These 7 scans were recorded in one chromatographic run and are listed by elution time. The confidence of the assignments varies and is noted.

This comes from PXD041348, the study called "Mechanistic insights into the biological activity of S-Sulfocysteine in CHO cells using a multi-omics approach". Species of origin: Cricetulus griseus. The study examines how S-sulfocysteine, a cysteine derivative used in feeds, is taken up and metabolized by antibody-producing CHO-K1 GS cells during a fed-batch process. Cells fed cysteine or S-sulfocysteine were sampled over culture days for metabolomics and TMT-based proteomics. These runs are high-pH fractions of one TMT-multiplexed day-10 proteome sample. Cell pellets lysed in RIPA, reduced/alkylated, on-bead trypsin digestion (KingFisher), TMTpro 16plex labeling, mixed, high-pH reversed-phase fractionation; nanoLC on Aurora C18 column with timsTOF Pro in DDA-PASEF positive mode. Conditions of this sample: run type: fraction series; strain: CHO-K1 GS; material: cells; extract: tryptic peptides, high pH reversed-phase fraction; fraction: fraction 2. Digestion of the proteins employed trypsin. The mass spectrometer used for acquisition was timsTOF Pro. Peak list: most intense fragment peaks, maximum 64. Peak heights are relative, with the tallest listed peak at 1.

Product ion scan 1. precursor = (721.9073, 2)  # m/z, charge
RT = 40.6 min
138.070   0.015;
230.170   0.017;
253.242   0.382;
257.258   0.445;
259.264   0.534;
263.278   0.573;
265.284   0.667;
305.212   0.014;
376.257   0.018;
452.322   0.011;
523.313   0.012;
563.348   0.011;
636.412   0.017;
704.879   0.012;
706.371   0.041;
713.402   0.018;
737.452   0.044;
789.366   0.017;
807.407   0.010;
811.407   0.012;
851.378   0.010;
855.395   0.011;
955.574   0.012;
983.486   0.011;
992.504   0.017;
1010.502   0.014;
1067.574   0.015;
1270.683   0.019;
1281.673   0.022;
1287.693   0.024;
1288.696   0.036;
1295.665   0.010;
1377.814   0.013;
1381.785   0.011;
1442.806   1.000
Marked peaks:
ion	m/z
y3 +NAK(tmtpro)	636.412
y4 +T	737.452
y7 +TND	1067.574
b1 +(tmtpro)-A	376.257
b4 +TND	706.371
b5 +T	807.407
b7 +NA	992.504
a3	563.348
parent-NH3 2+	713.402
Ranked matches:
- (tmtpro)-ATNDTNAK(tmtpro): 0.60

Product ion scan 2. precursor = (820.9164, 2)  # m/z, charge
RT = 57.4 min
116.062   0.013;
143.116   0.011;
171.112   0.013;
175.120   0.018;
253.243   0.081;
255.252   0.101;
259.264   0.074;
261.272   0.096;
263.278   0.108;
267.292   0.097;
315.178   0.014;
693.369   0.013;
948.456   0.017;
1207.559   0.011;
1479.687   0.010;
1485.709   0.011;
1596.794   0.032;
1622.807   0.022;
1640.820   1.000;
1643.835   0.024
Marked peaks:
ion	m/z
y1 +R	175.120
y9	948.456
y12 +AST	1207.559
b4	693.369
parent	1640.820
Ranked matches:
- (tmtpro)-EASTPTGISASC(cam)R: 0.85

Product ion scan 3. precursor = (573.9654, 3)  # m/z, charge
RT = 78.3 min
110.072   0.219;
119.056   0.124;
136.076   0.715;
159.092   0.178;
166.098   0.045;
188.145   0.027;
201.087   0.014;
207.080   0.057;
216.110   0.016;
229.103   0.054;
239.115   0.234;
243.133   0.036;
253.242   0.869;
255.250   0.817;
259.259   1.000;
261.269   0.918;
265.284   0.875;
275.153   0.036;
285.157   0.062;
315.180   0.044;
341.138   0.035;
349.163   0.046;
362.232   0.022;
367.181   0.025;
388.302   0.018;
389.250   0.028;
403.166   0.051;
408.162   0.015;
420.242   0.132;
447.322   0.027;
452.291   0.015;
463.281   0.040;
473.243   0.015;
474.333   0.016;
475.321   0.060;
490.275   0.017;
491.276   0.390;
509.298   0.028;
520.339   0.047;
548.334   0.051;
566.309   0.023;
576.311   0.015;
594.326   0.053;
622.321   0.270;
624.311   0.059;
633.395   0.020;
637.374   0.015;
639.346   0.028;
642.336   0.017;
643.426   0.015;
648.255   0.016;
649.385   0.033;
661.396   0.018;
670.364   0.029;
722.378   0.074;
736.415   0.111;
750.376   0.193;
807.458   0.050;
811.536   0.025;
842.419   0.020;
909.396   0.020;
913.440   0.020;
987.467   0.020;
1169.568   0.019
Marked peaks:
ion	m/z
y2 +S(-h2o)K(tmtpro)	520.339
y3 +E	649.385
y4 +S	736.415
y5 +A	807.458
b1 +(tmtpro)-D	420.242
b2 +A	491.276
b3 +M	622.321
b4 +Q	750.376
b5 +Y	913.440
a2	463.281
a3	594.326
a4	722.378
immonium Y	136.076
Ranked matches:
- (tmtpro)-DAMQYASES(-h2o)K(tmtpro): 0.60
- (tmtpro)-DAMQYAS(-h2o)ESK(tmtpro): 0.20
- (tmtpro)-DAMQYASE(-h2o)SK(tmtpro): 0.10
The site of the modification is ambiguous.

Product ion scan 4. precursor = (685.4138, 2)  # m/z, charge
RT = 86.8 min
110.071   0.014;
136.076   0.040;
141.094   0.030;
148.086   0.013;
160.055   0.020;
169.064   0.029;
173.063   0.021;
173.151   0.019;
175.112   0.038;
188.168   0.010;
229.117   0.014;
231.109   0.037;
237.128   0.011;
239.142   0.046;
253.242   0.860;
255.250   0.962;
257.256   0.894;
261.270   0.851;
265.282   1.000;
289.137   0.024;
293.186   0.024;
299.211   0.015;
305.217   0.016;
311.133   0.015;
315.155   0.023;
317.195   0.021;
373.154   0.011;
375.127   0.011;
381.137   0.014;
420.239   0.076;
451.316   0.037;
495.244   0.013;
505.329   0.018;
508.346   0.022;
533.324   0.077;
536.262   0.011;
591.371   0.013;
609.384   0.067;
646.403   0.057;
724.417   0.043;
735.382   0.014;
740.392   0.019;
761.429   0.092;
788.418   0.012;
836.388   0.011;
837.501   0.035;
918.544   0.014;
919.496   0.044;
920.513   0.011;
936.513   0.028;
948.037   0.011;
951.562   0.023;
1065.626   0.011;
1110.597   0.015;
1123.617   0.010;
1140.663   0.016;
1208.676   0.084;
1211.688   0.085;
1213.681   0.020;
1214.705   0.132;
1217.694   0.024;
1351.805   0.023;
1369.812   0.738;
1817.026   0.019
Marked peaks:
ion	m/z
y1 +K(tmtpro)	451.316
y2 +G	508.346
y3 +T	609.384
y4 +D	724.417
y5 +I	837.501
b1 +(tmtpro)-D	420.239
b2 +I	533.324
b3 +I	646.403
b4 +D	761.429
b6 +TG	919.496
y3-H2O	591.371
a2	505.329
parent	1369.812
Ranked matches:
- (tmtpro)-DIIDTGK(tmtpro): 0.85
Source protein: Hypoxanthine-guanine phosphoribosyltransferase (HPRT1, P00494) | Protein's organism: Cricetulus griseus

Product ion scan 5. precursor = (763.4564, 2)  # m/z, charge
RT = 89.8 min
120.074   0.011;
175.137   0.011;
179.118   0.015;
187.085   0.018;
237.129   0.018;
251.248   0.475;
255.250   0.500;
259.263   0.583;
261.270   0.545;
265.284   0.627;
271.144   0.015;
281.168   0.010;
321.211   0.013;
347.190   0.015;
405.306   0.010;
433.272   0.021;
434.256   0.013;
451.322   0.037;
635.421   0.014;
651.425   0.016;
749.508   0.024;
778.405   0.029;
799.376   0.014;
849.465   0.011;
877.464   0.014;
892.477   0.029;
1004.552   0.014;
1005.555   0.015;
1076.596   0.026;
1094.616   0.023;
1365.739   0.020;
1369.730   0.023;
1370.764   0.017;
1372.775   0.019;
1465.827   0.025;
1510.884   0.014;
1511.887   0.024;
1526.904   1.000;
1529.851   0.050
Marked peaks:
ion	m/z
y1 +K(tmtpro)	451.322
b1 +(tmtpro)-Q	433.272
b4 +TED	778.405
b6 +IL	1004.552
y7-NH3	1076.596
b6 13C	1005.555
Ranked matches:
- (tmtpro)-QTEDILAK(tmtpro): 0.50

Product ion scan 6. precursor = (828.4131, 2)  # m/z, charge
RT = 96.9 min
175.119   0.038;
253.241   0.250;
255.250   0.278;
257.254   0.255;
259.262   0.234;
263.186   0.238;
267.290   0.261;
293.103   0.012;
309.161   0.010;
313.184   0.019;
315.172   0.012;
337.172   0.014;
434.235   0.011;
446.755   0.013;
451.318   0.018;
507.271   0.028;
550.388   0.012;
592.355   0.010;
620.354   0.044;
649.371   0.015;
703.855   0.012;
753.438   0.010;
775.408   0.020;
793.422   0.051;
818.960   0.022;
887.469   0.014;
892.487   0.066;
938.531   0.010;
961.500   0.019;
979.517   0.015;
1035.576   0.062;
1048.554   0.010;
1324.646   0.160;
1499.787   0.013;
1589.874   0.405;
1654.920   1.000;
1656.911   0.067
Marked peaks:
ion	m/z
b3 +(tmtpro)-VNM	649.371
b5 +SG	793.422
b6 +V	892.487
b7 +S	979.517
b11	1324.646
b5-H2O	775.408
b7-H2O	961.500
Ranked matches:
- (tmtpro)-VNMSGVSSSNGVVD: 0.90

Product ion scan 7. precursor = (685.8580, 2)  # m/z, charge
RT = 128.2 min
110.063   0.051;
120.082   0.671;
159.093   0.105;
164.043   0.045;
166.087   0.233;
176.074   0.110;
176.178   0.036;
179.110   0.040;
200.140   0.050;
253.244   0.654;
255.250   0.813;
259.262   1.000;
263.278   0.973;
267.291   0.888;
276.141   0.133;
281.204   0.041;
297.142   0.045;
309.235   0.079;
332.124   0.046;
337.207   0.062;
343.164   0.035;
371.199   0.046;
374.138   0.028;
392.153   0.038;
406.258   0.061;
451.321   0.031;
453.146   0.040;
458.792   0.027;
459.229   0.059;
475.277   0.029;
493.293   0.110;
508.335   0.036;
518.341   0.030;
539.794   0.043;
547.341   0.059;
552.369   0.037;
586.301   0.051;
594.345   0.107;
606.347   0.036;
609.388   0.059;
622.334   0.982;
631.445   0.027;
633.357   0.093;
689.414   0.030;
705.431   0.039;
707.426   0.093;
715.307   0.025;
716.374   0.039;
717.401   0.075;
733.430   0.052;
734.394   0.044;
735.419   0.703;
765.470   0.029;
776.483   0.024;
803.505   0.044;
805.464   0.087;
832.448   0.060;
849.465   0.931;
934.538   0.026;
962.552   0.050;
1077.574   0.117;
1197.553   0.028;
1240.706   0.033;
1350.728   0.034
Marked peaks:
ion	m/z
y1 +F	166.087
b1 +(tmtpro)-T	406.258
b2 +S	493.293
b3 +E	622.334
b4 +L	735.419
b5 +N	849.465
b6 +L	962.552
b7 +D	1077.574
y3-NH3	392.153
b2-H2O	475.277
b4-H2O	717.401
b5-NH3	832.448
a3	594.345
a4	707.426
immonium F	120.082
Ranked matches:
- (tmtpro)-TSELNLDQF: 0.99